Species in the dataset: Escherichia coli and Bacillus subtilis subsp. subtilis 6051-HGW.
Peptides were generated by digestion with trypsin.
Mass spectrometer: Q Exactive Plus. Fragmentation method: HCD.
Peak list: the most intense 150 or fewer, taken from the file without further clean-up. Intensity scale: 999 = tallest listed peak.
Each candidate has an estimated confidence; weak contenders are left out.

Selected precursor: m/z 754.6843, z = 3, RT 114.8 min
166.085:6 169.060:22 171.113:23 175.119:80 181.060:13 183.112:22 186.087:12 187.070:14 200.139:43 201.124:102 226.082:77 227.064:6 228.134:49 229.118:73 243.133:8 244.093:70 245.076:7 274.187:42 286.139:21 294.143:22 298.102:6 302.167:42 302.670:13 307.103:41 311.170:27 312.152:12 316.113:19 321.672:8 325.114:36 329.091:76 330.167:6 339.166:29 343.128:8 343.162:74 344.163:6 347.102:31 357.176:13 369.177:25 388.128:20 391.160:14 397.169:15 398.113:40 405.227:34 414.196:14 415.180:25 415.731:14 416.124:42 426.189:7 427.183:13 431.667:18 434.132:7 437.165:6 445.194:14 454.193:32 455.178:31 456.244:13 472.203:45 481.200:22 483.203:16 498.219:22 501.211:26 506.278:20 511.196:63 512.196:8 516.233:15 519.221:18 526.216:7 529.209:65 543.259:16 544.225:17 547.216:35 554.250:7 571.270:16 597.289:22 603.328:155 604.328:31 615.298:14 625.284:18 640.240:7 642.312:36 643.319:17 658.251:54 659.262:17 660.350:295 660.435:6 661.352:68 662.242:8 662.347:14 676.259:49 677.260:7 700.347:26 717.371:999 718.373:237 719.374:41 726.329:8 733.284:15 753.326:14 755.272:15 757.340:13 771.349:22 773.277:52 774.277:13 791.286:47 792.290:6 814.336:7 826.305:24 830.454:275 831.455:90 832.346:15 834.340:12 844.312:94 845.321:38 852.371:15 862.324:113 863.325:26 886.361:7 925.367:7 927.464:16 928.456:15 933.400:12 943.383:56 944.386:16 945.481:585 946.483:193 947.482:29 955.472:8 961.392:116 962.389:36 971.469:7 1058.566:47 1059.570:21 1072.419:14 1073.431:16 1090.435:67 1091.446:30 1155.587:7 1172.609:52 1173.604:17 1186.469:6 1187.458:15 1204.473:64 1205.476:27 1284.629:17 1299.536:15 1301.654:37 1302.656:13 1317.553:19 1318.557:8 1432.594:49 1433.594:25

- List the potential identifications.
  EGC(cam)SLEDAVENIDIGGPTMVR - 0.99

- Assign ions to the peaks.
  [(169.060, "b(2)-18"), (171.113, "internal-AV"), (175.119, "y(1)"), (183.112, "internal-SL-18"), (187.070, "b(2)"), (200.139, "internal-NI-28"), (201.124, "internal-SL"), (226.082, "internal-EN-18"), (227.064, "internal-ED-18"), (228.134, "internal-NI"), (229.118, "internal-VE"), (243.133, "internal-LE"), (244.093, "internal-EN"), (245.076, "internal-ED"), (274.187, "y(2)"), (286.139, "internal-DAV"), (298.102, "internal-EDA-18"), (302.167, "y(5)^2+"), (302.670, "y(5)^2+ M+1"), (312.152, "internal-SLE-18"), (316.113, "internal-EDA"), (321.672, "y(6)-18^2+"), (329.091, "b(3)-18"), (330.167, "internal-SLE"), (339.166, "internal-ENI-18"), (343.162, "internal-VEN"), (344.163, "internal-VEN M+1"), (347.102, "b(3)"), (357.176, "internal-ENI"), (405.227, "y(3)"), (414.196, "internal-AVEN"), (415.180, "internal-EDAV"), (415.731, "y(8)^2+"), (416.124, "b(4)-18"), (434.132, "b(4)"), (445.194, "internal-SLED"), (456.244, "internal-VENI"), (472.203, "internal-ENID"), (506.278, "y(4)"), (519.221, "a(5)"), (529.209, "b(5)-18"), (547.216, "b(5)"), (603.328, "y(5)"), (604.328, "y(5) M+1"), (658.251, "b(6)-18"), (660.350, "y(6)"), (661.352, "y(6) M+1"), (676.259, "b(6)"), (677.260, "b(6) M+1"), (700.347, "y(7)-17"), (717.371, "y(7)"), (718.373, "y(7) M+1"), (719.374, "y(7) M+2"), (773.277, "b(7)-18"), (774.277, "b(7)-18 M+1"), (791.286, "b(7)"), (792.290, "b(7) M+1"), (830.454, "y(8)"), (831.455, "y(8) M+1"), (844.312, "b(8)-18"), (845.321, "b(8)-18 M+1"), (862.324, "b(8)"), (863.325, "b(8) M+1"), (927.464, "y(9)-18"), (933.400, "a(9)"), (943.383, "b(9)-18"), (944.386, "b(9)-18 M+1"), (945.481, "y(9)"), (946.483, "y(9) M+1"), (947.482, "y(9) M+2"), (961.392, "b(9)"), (962.389, "b(9) M+1"), (1058.566, "y(10)"), (1059.570, "y(10) M+1"), (1072.419, "b(10)-18"), (1073.431, "b(10)-18 M+1"), (1090.435, "b(10)"), (1091.446, "b(10) M+1"), (1155.587, "y(11)-17"), (1172.609, "y(11)"), (1173.604, "y(11) M+1"), (1186.469, "b(11)-18"), (1187.458, "b(11)-17"), (1204.473, "b(11)"), (1205.476, "b(11) M+1"), (1284.629, "y(12)-17"), (1301.654, "y(12)"), (1302.656, "y(12) M+1"), (1317.553, "b(12)"), (1318.557, "b(12) M+1"), (1432.594, "b(13)"), (1433.594, "b(13) M+1")]

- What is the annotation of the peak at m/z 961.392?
  Ion b(9) is the peak at m/z 961.392: the first 9 residues (EGCSLEDAV), charge 1+.

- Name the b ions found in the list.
  b2, b3, b4, b5, b6, b7, b8, b9, b10, b11, b12 and b13.

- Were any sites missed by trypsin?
  None were missed.